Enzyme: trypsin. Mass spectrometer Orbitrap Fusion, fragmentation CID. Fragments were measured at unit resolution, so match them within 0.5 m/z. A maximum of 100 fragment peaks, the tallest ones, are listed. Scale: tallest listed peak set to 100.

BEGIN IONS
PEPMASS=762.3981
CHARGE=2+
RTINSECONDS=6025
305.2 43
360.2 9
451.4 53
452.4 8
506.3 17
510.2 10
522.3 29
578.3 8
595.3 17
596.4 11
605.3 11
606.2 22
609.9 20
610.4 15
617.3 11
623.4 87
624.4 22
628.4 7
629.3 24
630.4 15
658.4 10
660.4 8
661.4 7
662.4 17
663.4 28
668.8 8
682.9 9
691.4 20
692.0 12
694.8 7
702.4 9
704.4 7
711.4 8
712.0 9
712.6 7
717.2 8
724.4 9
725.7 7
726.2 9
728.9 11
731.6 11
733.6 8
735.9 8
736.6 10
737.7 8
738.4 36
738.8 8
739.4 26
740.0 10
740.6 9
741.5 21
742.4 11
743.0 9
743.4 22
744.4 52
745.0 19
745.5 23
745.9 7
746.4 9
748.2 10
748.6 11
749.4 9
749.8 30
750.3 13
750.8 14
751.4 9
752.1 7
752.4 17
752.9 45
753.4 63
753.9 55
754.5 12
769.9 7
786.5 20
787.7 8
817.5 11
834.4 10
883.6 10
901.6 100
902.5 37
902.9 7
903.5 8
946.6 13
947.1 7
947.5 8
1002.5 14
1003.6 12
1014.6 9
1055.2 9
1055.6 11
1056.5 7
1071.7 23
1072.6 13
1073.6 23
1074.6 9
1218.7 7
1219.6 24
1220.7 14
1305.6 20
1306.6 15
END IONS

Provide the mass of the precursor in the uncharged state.
Using (m/z − 1.00728) × 2, the mass is 1522.782 Da.

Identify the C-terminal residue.
The residue is lysine (K).

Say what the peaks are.
y1	451.4
y2	522.3
y4	738.4
y5	901.6
y6	1014.6
y7	1071.7
y8	1218.7
y8++	609.9
b5	510.2
b7	786.5
b9	1002.5
b10	1073.6
b10-H2O	1055.6
b6 or y3	623.4
parent-H2O++	753.4
y1 13C	452.4
b7 13C	787.7
y5 13C	902.5
b10-H2O 13C	1056.5
y7 13C	1072.6
b10 13C	1074.6

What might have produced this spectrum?
  AAYFGIYDTAK(itraq8) (prob. 0.99)

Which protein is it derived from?
ADP/ATP translocase 2 (Slc25a5, P51881), residues 189 to 199.

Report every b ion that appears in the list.
b5, b7, b9 and b10.

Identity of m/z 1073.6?
The ion at m/z 1073.6 is b10, corresponding to the first 10 residues (AAYFGIYDTA), charge 1+.

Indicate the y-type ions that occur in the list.
y1, y2, y4, y5, y6, y7 and y8.